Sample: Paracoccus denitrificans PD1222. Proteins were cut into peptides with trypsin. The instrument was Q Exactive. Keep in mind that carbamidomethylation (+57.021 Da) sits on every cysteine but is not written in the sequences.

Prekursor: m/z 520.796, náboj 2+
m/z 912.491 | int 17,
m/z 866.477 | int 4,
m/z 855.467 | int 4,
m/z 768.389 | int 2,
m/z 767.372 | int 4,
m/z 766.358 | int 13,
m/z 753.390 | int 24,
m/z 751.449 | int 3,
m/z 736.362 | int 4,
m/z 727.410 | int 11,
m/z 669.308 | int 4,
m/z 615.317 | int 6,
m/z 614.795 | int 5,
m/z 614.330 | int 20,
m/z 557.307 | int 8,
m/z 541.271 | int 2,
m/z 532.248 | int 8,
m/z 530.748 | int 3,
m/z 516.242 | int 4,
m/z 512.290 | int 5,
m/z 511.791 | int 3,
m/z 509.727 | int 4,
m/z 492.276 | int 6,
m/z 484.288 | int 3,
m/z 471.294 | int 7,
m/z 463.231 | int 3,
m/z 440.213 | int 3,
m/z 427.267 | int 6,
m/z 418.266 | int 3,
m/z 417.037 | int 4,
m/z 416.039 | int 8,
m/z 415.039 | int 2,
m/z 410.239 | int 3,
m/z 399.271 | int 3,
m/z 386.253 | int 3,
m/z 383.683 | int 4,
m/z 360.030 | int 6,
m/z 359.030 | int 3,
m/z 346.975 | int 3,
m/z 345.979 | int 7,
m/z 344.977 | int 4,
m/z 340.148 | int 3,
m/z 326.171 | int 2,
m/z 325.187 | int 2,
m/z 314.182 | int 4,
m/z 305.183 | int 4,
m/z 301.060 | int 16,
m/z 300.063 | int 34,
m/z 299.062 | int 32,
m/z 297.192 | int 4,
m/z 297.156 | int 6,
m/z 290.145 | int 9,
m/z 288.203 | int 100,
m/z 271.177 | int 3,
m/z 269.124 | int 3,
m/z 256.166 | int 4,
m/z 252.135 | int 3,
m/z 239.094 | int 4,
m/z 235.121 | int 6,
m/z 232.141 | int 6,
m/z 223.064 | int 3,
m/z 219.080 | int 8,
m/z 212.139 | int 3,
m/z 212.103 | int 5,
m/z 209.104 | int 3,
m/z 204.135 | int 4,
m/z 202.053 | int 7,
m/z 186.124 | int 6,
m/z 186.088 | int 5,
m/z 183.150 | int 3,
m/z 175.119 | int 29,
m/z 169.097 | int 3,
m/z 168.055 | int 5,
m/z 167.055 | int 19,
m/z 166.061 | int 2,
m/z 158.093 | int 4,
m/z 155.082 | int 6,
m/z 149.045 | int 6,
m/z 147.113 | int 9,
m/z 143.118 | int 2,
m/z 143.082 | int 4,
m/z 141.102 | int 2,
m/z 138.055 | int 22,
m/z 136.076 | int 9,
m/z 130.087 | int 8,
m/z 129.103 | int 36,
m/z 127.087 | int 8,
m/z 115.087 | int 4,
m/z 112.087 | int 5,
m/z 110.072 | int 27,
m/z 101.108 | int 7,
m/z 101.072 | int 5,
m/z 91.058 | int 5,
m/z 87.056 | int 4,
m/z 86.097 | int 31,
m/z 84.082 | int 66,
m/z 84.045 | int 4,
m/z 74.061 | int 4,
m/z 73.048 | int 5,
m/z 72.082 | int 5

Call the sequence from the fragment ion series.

Since the precursor at m/z 520.796 has charge 2+, its neutral mass is 1039.577 Da.

y series, read from the C-terminus, beginning at water plus a proton (19.018):
y1 175.119: +156.101 = R
y2 288.203: +113.084 = L/I
y? 557.307: +269.104 = an open gap
y? 614.330: +57.023 = G
y? 727.410: +113.080 = L/I
y? 855.467: +128.057 = Q
y? 912.491: +57.024 = G
Last y ion to MH+: 128.09 = K

b ladder (N-terminus first), start = proton (1.007):
b2 186.124: +185.117 = tentatively G + K, order unknown
b3 314.182: +128.058 = Q
b4 427.267: +113.085 = L/I
b5 484.288: +57.021 = G
b? 753.390: +269.102 = an open gap
b? 866.477: +113.087 = L/I
From the last b ion to the whole peptide (MH+ - H2O): 156.10 = R

So far the sequence reads KGQLG<gap 269.102>LR, with masses in place of the unread parts. Read L as L or I.

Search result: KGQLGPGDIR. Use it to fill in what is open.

- PGD: calculated 269.101, observed 269.102
The whole peptide comes to 1039.577 Da, against 1039.577 measured.

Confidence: 0.99
Marked peaks: 175.119 = y1 | 288.203 = y2 | 557.307 = y5 | 614.330 = y6 | 727.410 = y7 | 855.467 = y8 | 912.491 = y9 | 186.124 = b2 | 314.182 = b3 | 427.267 = b4 | 484.288 = b5 | 753.390 = b8 | 866.477 = b9 | 158.093 = y1-NH3 | 271.177 = y2-NH3 | 169.097 = b2-NH3 | 297.156 = b3-NH3 | 410.239 = b4-NH3 | 736.362 = b8-NH3 | 101.108 = a1 | 399.271 = a4 | 511.791 = precursor-H2O(2+) | 212.103 = internal GPG | 325.187 = internal LGPG | 84.045 = imm. Q-NH3 | 84.082 = imm. K-NH3 | 86.097 = imm. L/I | 101.072 = imm. Q | 112.087 = imm. R-NH3